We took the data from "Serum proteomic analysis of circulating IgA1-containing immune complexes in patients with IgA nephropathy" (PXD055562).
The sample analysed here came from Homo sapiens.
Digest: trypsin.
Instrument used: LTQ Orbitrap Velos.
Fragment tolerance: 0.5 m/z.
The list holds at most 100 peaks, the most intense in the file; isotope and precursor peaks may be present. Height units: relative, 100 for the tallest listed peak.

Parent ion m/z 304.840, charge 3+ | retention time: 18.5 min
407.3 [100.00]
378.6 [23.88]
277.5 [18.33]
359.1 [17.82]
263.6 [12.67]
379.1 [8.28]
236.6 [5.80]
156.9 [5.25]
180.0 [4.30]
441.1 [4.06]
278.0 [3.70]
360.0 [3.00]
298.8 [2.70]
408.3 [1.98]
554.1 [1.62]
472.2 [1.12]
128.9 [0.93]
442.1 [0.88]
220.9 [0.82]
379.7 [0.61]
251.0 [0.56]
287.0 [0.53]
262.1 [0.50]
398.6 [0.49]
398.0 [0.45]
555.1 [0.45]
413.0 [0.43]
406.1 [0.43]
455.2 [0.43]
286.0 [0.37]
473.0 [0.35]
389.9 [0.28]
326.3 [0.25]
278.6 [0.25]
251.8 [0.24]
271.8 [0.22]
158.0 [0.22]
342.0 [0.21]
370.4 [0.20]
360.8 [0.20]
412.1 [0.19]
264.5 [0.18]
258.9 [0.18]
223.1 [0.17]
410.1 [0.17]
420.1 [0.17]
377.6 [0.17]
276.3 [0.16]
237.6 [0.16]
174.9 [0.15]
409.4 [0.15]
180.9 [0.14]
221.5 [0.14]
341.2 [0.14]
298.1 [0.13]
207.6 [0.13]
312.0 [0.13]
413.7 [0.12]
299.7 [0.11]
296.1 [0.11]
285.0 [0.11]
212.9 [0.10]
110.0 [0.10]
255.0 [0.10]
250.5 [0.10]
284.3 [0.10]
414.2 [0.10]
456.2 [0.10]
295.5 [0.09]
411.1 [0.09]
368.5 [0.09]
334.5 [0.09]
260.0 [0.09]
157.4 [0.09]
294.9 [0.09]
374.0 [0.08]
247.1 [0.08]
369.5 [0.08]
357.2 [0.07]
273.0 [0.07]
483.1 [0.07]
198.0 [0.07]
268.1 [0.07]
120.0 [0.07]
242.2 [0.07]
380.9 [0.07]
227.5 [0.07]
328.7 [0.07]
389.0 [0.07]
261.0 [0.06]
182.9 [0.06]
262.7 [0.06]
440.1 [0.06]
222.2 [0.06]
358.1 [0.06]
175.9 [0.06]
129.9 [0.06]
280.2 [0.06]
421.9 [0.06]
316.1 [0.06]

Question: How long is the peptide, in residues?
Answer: Peptide length = 8 residues.

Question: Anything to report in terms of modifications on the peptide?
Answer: Nope.

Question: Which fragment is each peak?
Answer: y3 +PSR = 359.1 | y3++ = 180.0 | y4++ +L = 236.6 | y6++ +FH = 378.6 | y7++ +G = 407.3 | b4 = 441.1 | b5++ +L = 277.5 | precursor-H2O+++ = 298.8 | y3 13C = 360.0 | b4 13C = 442.1

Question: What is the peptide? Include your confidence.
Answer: VGFHLPSR, near certain, 99%